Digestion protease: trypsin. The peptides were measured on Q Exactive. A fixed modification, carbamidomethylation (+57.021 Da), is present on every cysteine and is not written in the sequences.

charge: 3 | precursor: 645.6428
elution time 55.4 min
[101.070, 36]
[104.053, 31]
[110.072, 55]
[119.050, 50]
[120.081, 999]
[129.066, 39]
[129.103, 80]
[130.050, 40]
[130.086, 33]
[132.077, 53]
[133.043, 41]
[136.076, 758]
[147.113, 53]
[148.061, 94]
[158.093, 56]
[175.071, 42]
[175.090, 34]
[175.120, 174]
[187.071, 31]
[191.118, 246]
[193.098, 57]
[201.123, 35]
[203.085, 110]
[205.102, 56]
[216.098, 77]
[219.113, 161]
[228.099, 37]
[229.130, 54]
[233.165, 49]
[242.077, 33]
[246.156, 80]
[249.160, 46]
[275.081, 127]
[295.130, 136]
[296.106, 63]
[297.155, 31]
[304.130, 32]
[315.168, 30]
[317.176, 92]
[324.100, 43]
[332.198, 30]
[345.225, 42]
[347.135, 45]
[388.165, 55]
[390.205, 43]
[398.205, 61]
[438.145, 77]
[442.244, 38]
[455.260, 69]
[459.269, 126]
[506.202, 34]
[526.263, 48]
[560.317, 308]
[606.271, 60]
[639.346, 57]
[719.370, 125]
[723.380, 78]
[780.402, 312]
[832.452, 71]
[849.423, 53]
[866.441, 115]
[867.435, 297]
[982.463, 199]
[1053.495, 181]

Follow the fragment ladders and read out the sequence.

A neutral mass of 1933.907 Da follows from the precursor at m/z 645.6428 with charge 3+.

Reading from the C-terminal end, the y series starts at water plus a proton (19.018):
y1 175.120: +156.102 = R
y2 246.156: +71.036 = A
y3 345.225: +99.069 = V
y4 459.269: +114.044 = N
y5 560.317: +101.048 = T
y6 723.380: +163.063 = Y
y7 780.402: +57.022 = G
y8 867.435: +87.033 = S
y9 982.463: +115.028 = a mass that would fit D
y10 1053.495: +71.032 = A
Step from the final y ion to the whole peptide (MH+): 881.42 = residues not identified by this step

b ladder as read from the N-terminus, with a proton (1.007) as the base:
b2 219.113: +218.106 = a gap consistent with A + F
b3 332.198: +113.085 = L/I
b5 606.271: +274.073 = a gap consistent with C(+57.02) + N

b 606.271 plus y 1053.495 differs from the neutral mass plus two protons by 276.16 = a gap consistent with L/I + Y

Putting the steps together: <gap 218.106>L<gap 274.073><gap 276.16>A<gap 115.028>SGYTNVAR. This is not a full sequence. L stands for leucine or isoleucine, which have the same mass.

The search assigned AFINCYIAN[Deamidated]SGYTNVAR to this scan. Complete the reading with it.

AF accounts for the 218.106 gap (calc. 218.106).
NC[Carbamidomethyl] accounts for the 274.073 gap (calc. 274.074).
YI accounts for the 276.16 gap (calc. 276.147).
N[Deamidated] accounts for the 115.028 gap (calc. 115.027).
Total: 1933.899 Da calculated, 1933.907 Da from the precursor.

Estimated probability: 0.99
Peak identities:
mz,ion
120.08,imm F
133.04,imm C(cam)
136.08,imm Y
158.09,y1-NH3
175.12,y1
187.07,internal AN[Deamidated]
191.12,a2
216.10,internal TN
219.11,b2
229.13,y2-NH3
246.16,y2
275.08,internal NC
296.11,internal CY-CO
297.16,internal TNV-H2O
315.17,internal TNV
324.10,internal CY
332.20,b3
345.23,y3
388.17,internal INC
438.15,internal NCY
442.24,y4-NH3
459.27,y4
560.32,y5
606.27,b5
723.38,y6
780.40,y7
849.42,y8-H2O
867.44,y8
982.46,y9
1053.50,y10